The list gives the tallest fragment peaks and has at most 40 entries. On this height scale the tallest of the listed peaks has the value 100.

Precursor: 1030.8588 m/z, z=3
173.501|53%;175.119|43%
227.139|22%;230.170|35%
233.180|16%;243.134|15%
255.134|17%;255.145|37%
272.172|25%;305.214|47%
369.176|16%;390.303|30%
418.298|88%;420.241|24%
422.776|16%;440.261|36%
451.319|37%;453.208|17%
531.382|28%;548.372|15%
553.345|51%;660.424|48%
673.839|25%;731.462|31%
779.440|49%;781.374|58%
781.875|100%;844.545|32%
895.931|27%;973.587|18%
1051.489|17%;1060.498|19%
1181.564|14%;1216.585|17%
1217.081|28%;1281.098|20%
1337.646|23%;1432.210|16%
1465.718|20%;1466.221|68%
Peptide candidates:
* [+304.2071]-LIEAIEQAELDSEC[+57.0215]YSRPELPAPR: 99%
Modified residues: a TMTpro tag on the N-terminus and carbamidomethylation on C14
Molecular formula: C128[13C]7H217N33[15N]2O45S
Mass error: -3.8 ppm
Explained intensity: 57%
Bonds covered: 12 of 23
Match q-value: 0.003
Protein: Phosphatidylinositol 3-kinase regulatory subunit beta (Pik3r2, A6KA00)
Location: 131-154
Species: Rattus norvegicus
Measured neutral mass: 3089.555 Da
Order not shown by the fragments: Q7-D11, S12-R17, P18-E19, P21-A22
Fragment assignments:
173.501|53% unknown;175.119|43% y1
227.139|22% unknown;230.170|35% unknown
233.180|16% unknown;243.134|15% int(IE)
255.134|17% unknown;255.145|37% y2-NH3
272.172|25% y2;305.214|47% tag ion
369.176|16% unknown;390.303|30% a1
418.298|88% b1;420.241|24% unknown
422.776|16% unknown;440.261|36% y4
451.319|37% unknown;453.208|17% unknown
531.382|28% b2;548.372|15% unknown
553.345|51% y5;660.424|48% b3
673.839|25% unknown;731.462|31% b4
779.440|49% y7;781.374|58% y13²⁺
781.875|100% y13²⁺ isotope;844.545|32% b5
895.931|27% unknown;973.587|18% b6
1051.489|17% unknown;1060.498|19% unknown
1181.564|14% unknown;1216.585|17% unknown
1217.081|28% unknown;1281.098|20% unknown
1337.646|23% unknown;1432.210|16% unknown
1465.718|20% unknown;1466.221|68% unknown

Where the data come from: Sample organism: Rattus norvegicus. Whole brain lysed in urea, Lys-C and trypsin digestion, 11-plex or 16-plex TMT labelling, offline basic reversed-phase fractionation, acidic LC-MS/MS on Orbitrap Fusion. Conditions of this sample: material: whole brain. The proteins had been digested by trypsin. These are HCD spectra acquired on Orbitrap Fusion.